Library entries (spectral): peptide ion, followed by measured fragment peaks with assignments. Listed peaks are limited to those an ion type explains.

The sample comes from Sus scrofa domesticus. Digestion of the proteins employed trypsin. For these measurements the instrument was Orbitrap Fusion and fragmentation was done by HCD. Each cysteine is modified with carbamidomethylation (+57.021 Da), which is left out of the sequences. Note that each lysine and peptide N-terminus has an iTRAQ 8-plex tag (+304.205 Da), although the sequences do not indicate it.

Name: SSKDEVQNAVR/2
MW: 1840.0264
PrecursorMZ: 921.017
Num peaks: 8
175.119 100 y1
305.209 34 cleaved tag
392.241 26 b1
686.396 31 y6
784.427 16 b9^2
815.435 66 y7
912.511 31 precursor-17^2
1026.597 20 b4
Match confidence: confident, 99%

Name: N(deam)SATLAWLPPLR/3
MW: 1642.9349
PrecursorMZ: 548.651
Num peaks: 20
159.092 69 immonium W
175.119 25 y1
183.149 6 internal LP-28
211.144 7 internal LP
241.658 10 y4^2
258.124 6 internal AW
368.230 9 y3-17
385.256 17 y3
465.283 21 y4-17
482.309 100 y4
507.268 13 b2
595.394 21 y5
661.342 31 b4-18
679.352 26 b4
764.440 6 y6-17
774.427 8 b5-18
781.473 20 y6
792.436 19 b5
852.510 11 y7
863.474 31 b6
Match confidence: confident, 99%

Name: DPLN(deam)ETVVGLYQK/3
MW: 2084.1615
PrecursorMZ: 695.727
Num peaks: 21
136.076 43 immonium Y
292.129 7 internal YQ
328.114 15 internal N(deam)ET-18
346.125 6 internal N(deam)ET
420.235 100 b1
451.314 59 y1
517.289 10 b2
561.364 7 y2-18
562.348 22 y2-17
579.373 18 y2
602.377 6 a3
630.373 34 b3
742.437 23 y3
745.401 19 b4
874.443 16 b5
912.543 15 y5
957.479 23 b6-18
975.491 19 b6
1011.612 5 y6
1074.561 10 b7
1230.646 8 b9
Match confidence: confident, 99%

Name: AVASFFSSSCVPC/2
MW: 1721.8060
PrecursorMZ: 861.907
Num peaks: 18
133.043 6 immonium C(cam)
179.049 42 y1
276.102 100 y2
376.245 25 b1
447.323 3 a2
475.314 20 b2
546.352 15 b3
615.373 10 b4-18
633.384 15 b4
752.457 5 a5
762.441 9 b5-18
780.453 19 b5
899.530 3 a6
927.522 10 b6
996.539 4 b7-18
1014.554 4 b7
1083.575 3 b8-18
1170.606 3 b9-18
Match confidence: confident, 99%

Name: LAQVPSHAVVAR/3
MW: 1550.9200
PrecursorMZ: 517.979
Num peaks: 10
110.072 52 immonium H
175.119 77 y1
326.698 26 y6^2
418.293 100 b1
444.295 26 y4
489.330 85 b2
515.331 58 y5
617.389 94 b3
739.423 28 y7
836.475 96 y8
Match confidence: confident, 99%